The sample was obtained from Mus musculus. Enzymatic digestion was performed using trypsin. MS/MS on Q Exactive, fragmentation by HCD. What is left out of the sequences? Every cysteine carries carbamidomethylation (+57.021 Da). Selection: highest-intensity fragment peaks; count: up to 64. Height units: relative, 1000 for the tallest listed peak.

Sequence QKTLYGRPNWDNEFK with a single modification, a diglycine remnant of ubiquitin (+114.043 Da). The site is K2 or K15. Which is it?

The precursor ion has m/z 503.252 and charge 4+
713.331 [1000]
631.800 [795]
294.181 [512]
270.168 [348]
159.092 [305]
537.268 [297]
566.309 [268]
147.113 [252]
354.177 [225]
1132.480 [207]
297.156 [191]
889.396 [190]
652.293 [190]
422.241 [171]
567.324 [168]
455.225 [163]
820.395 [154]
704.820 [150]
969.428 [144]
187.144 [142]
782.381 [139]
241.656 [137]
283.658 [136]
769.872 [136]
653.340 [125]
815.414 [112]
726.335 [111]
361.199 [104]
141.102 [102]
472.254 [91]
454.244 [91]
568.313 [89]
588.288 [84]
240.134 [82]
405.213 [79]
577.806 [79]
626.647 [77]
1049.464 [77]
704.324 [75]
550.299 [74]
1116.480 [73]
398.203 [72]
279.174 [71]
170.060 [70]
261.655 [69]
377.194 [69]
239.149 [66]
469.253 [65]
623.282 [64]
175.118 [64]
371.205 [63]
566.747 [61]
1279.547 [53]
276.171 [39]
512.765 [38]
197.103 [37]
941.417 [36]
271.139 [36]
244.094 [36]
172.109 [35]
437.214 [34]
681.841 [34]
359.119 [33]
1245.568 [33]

It is K2, and not K15, that fits y2 at 294.181, y10²⁺ at 631.800 and y11²⁺ at 713.331. The modified site is K2, giving QK[GG]TLYGRPNWDNEFK.

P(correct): 99%
Annotated peaks: 713.33 y11²⁺, 631.80 y10²⁺, 294.18 y2, 159.09 immonium W, 537.27 y4, 147.11 y1, 354.18 b2-NH3, 652.29 y5, 567.32 b4-H2O, 455.23 b3-NH3, 820.40 y13²⁺, 704.82 y11-NH3²⁺, 769.87 y12²⁺, 472.25 b3, 454.24 b3-H2O, 568.31 b4-NH3, 405.21 y3-H2O, 577.81 b9-H2O²⁺, 1049.46 y8, 704.32 y11-H2O²⁺, 377.19 internal-YGR, 623.28 y10-NH3²⁺, 371.21 b2, 276.17 y2-H2O, 244.09 internal-NE, 359.12 internal-DNE, 1245.57 y10-NH3